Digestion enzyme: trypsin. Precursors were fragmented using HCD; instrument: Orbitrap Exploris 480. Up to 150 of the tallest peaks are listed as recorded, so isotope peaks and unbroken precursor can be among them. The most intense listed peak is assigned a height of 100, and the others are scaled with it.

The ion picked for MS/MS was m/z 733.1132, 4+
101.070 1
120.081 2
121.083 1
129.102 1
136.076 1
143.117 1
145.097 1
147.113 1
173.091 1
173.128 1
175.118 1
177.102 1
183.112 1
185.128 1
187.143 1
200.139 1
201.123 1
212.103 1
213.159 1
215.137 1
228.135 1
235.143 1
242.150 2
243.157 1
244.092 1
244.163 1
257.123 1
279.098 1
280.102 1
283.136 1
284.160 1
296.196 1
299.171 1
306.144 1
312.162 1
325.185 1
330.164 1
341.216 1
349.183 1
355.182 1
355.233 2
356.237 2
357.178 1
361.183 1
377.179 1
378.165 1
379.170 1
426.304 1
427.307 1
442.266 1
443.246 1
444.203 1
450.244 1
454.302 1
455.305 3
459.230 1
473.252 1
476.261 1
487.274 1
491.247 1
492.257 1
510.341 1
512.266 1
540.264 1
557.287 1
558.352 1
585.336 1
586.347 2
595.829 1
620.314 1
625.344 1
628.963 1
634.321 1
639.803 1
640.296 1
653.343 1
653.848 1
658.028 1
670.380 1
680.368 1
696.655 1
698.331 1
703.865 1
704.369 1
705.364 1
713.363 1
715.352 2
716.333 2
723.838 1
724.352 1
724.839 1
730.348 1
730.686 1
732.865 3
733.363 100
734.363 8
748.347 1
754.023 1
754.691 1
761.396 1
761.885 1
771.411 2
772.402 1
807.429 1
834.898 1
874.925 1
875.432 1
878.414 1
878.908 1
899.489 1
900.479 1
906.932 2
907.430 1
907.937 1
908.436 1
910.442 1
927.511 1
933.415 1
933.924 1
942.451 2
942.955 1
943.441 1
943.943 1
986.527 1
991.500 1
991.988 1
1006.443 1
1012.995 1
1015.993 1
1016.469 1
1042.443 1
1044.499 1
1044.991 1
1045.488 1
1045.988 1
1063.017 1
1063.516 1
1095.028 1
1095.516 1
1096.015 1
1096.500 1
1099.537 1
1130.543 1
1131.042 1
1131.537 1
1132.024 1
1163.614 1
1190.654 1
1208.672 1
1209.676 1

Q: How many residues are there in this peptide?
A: Its length is 27 residues.

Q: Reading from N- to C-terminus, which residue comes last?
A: Arginine, written R.

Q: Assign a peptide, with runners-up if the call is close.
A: ISLENIATGFAGSM[+15.9949]DTDYKKPGQLSNR
Reliability: firm, 99%

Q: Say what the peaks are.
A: 101.070 Q immonium, 120.081 F immonium, 121.083 F immonium 13C, 136.076 Y immonium, 173.128 a2, 175.118 y1, 183.112 b2-H2O, 201.123 b2, 296.196 b3-H2O, 299.171 NIA internal, 306.144 TGF internal, 330.164 SLE internal, 357.178 LEN internal, 377.179 ATGF internal, 443.246 b4, 540.264 b5-NH3, 557.287 b5, 595.829 y10 2+, 653.343 y11 2+, 653.848 y11 2+ 13C, 670.380 b6, 696.655 y19 3+, 703.865 y12 2+, 704.369 y12 2+ 13C, 730.348 y20 3+, 730.686 y20 3+ 13C, 754.023 y21 3+, 761.396 y13 2+, 771.411 y7, 834.898 y14 2+, 874.925 y16-CH4SO 2+, 875.432 y16-CH4SO 2+ 13C, 878.414 y15 2+, 878.908 y15 2+ 13C, 899.489 b9, 906.932 y16 2+, 907.430 y16 2+ 13C, 907.937 y16 2+ 13C2, 908.436 y16 2+ 13C3, 910.442 y25 3+, 942.451 y17 2+, 942.955 y17 2+ 13C, 1015.993 y18 2+, 1044.499 y19 2+, 1063.017 y20-CH4SO 2+, 1063.516 y20-CH4SO 2+ 13C, 1095.028 y20 2+, 1130.543 y21 2+, 1131.042 y21 2+ 13C, 1131.537 y21 2+ 13C2, 1190.654 y10

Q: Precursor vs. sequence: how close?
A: Theoretical m/z = 733.1145, thus error = -1.7 ppm.

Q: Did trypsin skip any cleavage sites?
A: 1 found, after K19.